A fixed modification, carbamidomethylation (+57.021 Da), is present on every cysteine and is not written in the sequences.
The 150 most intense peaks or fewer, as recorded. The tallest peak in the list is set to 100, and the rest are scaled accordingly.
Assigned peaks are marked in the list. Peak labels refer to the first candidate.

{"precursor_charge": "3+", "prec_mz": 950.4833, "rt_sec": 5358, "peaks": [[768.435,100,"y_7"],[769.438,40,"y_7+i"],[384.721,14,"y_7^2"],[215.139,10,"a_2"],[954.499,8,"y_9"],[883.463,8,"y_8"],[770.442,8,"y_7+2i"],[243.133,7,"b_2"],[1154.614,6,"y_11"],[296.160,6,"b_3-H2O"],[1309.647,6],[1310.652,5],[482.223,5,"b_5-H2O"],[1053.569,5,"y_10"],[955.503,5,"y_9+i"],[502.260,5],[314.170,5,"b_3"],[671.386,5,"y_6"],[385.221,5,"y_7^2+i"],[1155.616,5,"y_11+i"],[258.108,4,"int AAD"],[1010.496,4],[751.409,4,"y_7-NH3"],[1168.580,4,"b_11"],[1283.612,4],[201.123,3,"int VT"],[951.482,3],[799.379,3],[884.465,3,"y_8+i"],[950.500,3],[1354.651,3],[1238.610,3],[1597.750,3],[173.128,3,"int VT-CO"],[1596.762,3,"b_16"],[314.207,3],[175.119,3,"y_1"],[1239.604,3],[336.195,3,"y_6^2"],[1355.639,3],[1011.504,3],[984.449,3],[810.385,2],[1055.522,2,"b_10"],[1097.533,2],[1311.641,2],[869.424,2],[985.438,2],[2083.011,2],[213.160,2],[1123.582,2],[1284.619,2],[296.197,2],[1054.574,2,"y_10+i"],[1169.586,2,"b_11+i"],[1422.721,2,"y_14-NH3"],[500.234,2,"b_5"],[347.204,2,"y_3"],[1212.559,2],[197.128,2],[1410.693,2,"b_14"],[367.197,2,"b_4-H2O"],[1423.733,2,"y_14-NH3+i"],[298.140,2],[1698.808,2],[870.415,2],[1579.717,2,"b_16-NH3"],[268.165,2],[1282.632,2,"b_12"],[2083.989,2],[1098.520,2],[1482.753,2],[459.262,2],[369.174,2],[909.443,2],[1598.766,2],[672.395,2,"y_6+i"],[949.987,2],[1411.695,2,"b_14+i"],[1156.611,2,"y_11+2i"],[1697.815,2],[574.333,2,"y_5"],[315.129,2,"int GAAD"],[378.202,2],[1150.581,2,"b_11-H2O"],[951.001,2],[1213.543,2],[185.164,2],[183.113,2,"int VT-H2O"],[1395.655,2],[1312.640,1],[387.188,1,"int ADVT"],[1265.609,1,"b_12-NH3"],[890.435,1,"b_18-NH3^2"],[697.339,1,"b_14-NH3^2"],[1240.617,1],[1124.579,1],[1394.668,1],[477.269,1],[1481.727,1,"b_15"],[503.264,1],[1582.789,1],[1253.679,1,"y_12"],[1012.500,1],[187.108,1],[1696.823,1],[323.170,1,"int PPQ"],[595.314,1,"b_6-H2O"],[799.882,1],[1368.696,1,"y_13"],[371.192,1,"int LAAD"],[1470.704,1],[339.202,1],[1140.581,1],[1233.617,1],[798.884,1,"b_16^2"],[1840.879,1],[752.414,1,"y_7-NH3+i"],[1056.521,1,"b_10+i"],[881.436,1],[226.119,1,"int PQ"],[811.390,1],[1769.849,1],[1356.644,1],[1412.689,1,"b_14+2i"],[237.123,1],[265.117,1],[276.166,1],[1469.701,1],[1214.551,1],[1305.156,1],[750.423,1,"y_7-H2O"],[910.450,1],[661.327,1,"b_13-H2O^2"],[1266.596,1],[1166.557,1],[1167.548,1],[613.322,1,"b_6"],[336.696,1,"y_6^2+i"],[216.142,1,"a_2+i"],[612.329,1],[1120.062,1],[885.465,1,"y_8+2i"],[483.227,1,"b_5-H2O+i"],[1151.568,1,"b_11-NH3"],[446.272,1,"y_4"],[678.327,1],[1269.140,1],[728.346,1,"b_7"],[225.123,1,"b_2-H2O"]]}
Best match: ELAADLDGNRLNGAADVTVADPPQVTAR (0.99)
Modified residues: none; Molecular formula: C119H197N37O44; Mass error: -1.2 ppm; Explained intensity: 68%; Cleavages seen: 21 of 27; Protein match: AsmA family protein (SPO0945, Q5LUV7); Species: Ruegeria pomeroyi; Measured neutral mass: 2848.428 Da; Order taken from the database: E1-L2, A4-D5, G8-R10, G13-A14, T26-A27

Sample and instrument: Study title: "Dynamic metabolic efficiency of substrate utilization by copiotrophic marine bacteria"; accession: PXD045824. Species in the dataset: Alteromonas macleodii and Ruegeria pomeroyi DSS-3. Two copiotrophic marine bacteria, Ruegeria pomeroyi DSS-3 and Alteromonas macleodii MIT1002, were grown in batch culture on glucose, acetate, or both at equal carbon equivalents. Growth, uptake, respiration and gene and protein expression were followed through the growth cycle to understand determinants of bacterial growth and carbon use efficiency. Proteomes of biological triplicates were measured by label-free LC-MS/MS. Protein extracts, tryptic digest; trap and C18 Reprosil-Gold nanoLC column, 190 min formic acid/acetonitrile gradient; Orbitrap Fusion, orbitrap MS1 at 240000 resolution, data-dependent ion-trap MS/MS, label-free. Sample conditions: strain: DSS-3; material: cells; medium: acetate. enzyme=trypsin. Acquired on Orbitrap Fusion.